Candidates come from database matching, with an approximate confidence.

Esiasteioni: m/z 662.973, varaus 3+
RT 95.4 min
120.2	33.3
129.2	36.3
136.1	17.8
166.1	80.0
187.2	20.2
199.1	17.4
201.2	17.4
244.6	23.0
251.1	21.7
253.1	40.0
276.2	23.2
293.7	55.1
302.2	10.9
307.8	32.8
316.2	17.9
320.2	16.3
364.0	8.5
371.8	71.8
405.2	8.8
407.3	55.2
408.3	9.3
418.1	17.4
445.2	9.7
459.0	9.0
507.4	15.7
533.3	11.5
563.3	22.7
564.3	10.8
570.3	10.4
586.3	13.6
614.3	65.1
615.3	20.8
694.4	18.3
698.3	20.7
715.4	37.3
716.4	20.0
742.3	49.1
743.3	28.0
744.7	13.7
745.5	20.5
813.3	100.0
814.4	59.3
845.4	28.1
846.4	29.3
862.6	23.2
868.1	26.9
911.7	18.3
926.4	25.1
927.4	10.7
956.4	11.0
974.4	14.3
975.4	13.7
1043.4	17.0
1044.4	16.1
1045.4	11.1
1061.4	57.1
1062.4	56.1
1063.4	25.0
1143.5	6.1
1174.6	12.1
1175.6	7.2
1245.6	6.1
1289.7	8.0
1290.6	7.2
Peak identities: immonium F 120.2, y1+ 166.1, b2+ 251.1, y2+ 253.1, b5++ 307.8, b3-H3PO4+ 320.2, b6++ 371.8, b7++ 407.3, b3+ 418.1, b9++ 507.4, y5+ 570.3, b5+ 614.3, b5+ 13C 615.3, y6+ 698.3, b7-H3PO4+ 715.4, b7-H3PO4+ 13C 716.4, b6+ 742.3, b6+ 13C 743.3, b7+ 813.3, b7+ 13C 814.4, y7+ 845.4, b16-H3PO4++ 862.6, b15++ 868.1, b16++ 911.7, b8+ 926.4, b8+ 13C 927.4, y8-H2O+ 956.4, y8+ 974.4, y9+ 1061.4, y10+ 1174.6, y10+ 13C 1175.6, y11+ 1245.6, b11+ 1289.7, b11+ 13C 1290.6
Call: HIS(+79.97)PVQALSEFKAMDSF (secure)
Modifications: phosphorylation on S3
Explained intensity: 65%
Backbone bonds with an ion: 12 of 16
Species: Mus musculus
Measured neutral mass: 1985.897 Da
Residues the ladder does not order: H1-I2, P4-V5, A13-D15

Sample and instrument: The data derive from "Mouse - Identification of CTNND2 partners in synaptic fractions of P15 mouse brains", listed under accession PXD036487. Organism of origin: Mus musculus. Sample conditions: strain: Swiss; material: brain synaptic membrane fraction; time: postnatal day 15. enzyme=trypsin. Instrument used: Orbitrap Fusion. Fragmentation used: HCD. Fragments were measured at unit resolution, so match them within 0.5 m/z.